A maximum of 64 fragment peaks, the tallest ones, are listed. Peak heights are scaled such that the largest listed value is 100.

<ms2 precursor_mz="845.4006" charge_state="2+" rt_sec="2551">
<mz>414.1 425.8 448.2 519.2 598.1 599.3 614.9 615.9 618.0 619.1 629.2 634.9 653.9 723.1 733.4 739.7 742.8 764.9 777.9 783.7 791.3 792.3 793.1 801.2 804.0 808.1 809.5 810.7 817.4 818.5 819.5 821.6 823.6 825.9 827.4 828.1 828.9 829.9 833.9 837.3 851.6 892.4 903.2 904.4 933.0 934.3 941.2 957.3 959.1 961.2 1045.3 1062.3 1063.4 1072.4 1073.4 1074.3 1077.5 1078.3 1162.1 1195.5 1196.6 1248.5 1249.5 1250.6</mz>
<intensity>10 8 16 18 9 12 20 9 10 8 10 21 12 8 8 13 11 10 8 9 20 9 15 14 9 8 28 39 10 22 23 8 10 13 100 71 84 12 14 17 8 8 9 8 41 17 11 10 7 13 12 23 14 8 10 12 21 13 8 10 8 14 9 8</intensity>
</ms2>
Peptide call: LNDVSVEAEDVAGESR (almost certain, 99%)
Molecular formula: C68H112N20O30
Precursor error: +0.8 ppm
Matched intensity: 23%
Backbone bonds with an ion: 8 of 15
Measured neutral mass: 1688.787 Da
Order taken from the database: L1-V4, S5-V6, G13-R16
Ions assigned:
a4	414.1
y4	448.2
y5	519.2
y7	733.4
b8	828.1
y9	933.0
b9	957.3
y10	1062.3
y10 isotope	1063.4
b10	1072.4
y12	1248.5
y12 isotope	1249.5

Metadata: Digestion of the proteins employed trypsin. Fragmentation type: CID. The fragment scans are low resolution (about ±0.5 m/z).